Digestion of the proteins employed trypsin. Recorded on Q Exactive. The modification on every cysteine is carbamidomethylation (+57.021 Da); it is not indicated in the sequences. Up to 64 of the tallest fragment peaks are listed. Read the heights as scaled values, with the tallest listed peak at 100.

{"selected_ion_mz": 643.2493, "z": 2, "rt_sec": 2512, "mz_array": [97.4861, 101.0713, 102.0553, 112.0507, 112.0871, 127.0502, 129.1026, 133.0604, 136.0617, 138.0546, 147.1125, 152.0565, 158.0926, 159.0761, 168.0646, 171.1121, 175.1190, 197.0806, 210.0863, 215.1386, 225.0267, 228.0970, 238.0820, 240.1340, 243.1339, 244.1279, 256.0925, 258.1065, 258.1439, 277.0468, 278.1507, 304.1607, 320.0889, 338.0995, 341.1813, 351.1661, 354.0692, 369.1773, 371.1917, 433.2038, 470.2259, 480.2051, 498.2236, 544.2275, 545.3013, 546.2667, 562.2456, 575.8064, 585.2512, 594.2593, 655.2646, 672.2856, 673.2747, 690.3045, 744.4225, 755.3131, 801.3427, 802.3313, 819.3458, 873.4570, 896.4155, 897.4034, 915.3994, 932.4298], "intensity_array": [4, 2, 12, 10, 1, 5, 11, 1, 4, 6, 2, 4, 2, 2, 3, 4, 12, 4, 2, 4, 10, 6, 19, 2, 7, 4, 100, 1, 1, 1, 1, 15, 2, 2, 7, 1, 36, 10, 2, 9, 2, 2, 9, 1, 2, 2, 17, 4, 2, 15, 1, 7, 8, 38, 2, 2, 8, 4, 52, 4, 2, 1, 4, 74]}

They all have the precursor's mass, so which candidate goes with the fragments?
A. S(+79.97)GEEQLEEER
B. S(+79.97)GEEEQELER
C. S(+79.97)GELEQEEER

It is C, S(+79.97)GELEQEEER.

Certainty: 99%
Ion assignments:
| m/z | ion |
|---|---|
| 101.0713 | imm Q |
| 102.0553 | imm E |
| 112.0871 | imm R-NH3 |
| 127.0502 | b2-H3PO4 |
| 158.0926 | y1-NH3 |
| 175.1190 | y1 |
| 215.1386 | internal EL-CO |
| 225.0267 | b2 |
| 243.1339 | internal EL |
| 256.0925 | b3-H3PO4 |
| 258.1065 | internal EQ |
| 304.1607 | y2 |
| 354.0692 | b3 |
| 369.1773 | b4-H3PO4 |
| 371.1917 | internal LEQ |
| 433.2038 | y3 |
| 498.2236 | b5-H3PO4 |
| 562.2456 | y4 |
| 594.2593 | p-H3PO4 2+ |
| 673.2747 | y5-NH3 |
| 690.3045 | y5 |
| 755.3131 | b7-H3PO4 |
| 801.3427 | y6-H2O |
| 819.3458 | y6 |
| 915.3994 | y7-NH3 |
| 932.4298 | y7 |